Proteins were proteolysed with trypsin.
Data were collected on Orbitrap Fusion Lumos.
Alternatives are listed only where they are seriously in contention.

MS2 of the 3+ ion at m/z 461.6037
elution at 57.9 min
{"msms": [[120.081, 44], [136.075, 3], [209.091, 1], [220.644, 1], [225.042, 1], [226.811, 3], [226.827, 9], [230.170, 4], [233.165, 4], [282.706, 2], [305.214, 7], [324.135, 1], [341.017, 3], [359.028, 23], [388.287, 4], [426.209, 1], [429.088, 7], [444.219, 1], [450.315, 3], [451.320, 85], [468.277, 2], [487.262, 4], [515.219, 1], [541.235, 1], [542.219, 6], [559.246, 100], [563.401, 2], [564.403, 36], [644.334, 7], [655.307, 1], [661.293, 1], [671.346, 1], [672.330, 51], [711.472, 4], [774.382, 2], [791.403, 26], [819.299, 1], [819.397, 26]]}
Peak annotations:
y1	451.320
y2	564.403
y2++	282.706
y3	711.472
b4	444.219
b5	559.246
b6	672.330
b7	819.397
b4-H2O	426.209
b5-H2O	541.235
b5-NH3	542.219
b6-NH3	655.307
a6	644.334
a7	791.403
imm F	120.081
cleaved tag	305.214
Ranking:
1) REGTDLFLK(tmtpro) - 0.99
Mods: a TMTpro tag on K9
Intensity explained: 83%
Cleavages seen: 5 of 8
Neutral mass: 1381.789 Da
Order not shown by the fragments: R1-T4